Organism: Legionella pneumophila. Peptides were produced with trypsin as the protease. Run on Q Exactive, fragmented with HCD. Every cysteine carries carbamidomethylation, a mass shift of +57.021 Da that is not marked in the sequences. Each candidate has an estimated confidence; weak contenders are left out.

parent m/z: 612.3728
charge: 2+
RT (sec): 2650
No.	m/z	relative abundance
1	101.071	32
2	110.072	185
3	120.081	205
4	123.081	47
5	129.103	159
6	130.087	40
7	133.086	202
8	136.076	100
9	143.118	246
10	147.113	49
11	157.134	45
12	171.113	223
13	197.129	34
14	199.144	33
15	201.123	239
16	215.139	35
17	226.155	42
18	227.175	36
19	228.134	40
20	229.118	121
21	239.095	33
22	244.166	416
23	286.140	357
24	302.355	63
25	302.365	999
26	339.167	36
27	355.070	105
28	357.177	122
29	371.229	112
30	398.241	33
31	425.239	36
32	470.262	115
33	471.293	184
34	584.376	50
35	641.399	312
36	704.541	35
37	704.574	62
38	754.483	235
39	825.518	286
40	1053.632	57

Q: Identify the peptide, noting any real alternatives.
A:
1. GLDIALGIGGLPK	0.99

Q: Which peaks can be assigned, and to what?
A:
147.113  y1
244.166  y2
471.293  y5
584.376  y6
641.399  y7
754.483  y8
825.518  y9
1053.632  y11
171.113  b2
286.140  b3
470.262  b5
129.103  y1-H2O
130.087  y1-NH3
226.155  y2-H2O
143.118  a2
201.123  internal LD-CO
228.134  internal GIG
229.118  internal LD